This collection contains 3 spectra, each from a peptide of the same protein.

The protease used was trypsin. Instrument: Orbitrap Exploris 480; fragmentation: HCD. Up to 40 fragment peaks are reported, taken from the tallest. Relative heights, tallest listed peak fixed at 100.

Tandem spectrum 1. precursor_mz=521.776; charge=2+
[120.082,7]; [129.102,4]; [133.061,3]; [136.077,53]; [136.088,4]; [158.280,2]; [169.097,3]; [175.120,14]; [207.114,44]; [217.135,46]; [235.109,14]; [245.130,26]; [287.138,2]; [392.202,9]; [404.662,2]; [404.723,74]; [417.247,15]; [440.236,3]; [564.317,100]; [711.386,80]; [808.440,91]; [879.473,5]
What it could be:
  YAPFFIER - 99%
Peak identities:
- y1, 175.120
- y3, 417.247
- y4, 564.317
- y5, 711.386
- y6, 808.440
- y6++, 404.723
- y7, 879.473
- y7++, 440.236
- b2, 235.109
- y2-NH3, 287.138
- a2, 207.114
- AP internal, 169.097
- PF-CO internal, 217.135
- PF internal, 245.130
- PFF internal, 392.202
- Imm-F, 120.082
- Imm-Y, 136.077

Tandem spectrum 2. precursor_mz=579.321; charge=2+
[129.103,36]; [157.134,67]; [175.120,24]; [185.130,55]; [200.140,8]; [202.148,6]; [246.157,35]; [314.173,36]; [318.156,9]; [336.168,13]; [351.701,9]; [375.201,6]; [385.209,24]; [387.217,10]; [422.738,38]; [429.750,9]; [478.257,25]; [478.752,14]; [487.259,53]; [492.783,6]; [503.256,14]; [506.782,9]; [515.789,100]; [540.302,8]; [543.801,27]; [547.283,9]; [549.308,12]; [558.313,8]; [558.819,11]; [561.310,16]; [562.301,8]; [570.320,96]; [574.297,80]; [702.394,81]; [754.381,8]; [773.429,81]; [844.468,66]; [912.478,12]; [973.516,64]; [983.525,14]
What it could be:
  ALEAAKAQEAR - 99%
Peak identities:
- y1, 175.120
- y2, 246.157
- y3, 375.201
- y4, 503.256
- y5, 574.297
- y6, 702.394
- y6++, 351.701
- y7, 773.429
- y7++, 387.217
- y8, 844.468
- y8++, 422.738
- y9, 973.516
- y9++, 487.259
- y10++, 543.801
- b2, 185.130
- b3, 314.173
- b4, 385.209
- b9, 912.478
- b10, 983.525
- y9-H2O++, 478.257
- a2, 157.134
- parent-H2O++, 570.320
- AK internal, 200.140

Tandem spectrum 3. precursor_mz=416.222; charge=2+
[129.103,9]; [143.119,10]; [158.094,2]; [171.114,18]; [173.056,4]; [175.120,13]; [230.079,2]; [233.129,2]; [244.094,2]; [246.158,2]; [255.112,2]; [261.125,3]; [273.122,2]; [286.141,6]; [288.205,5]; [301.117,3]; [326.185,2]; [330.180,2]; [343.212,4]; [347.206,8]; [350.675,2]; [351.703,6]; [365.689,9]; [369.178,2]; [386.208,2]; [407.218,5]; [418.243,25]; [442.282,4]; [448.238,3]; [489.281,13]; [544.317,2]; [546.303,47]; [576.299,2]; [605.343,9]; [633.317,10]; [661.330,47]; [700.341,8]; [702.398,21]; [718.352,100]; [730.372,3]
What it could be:
  LGDGAATAR - 99%
Peak identities:
- y1, 175.120
- y2, 246.158
- y3, 347.206
- y4, 418.243
- y5, 489.281
- y6, 546.303
- y7, 661.330
- y8, 718.352
- b2, 171.114
- b3, 286.141
- y1-NH3, 158.094
- y3-NH3, 330.180
- y8-H2O, 700.341
- y8-H2O++, 350.675
- a2, 143.119
- parent-H2O++, 407.218
- GD internal, 173.056
- GDG internal, 230.079
- DGA internal, 244.094
- GDGA internal, 301.117
Looks chimeric with: KPYVPAR (2+, m/z 415.75): y3 343.212, y4 442.282, y5 605.343, y6 702.398

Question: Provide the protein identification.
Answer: Chemotaxis protein (C3Y92_13255, A0A4P6HLV4, Solidesulfovibrio carbinolicus).

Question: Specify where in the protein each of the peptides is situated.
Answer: ALEAAKAQEAR (268-278), LGDGAATAR (286-294), YAPFFIER (783-790).

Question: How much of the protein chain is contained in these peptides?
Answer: 4%, that is 28 of 793 residues.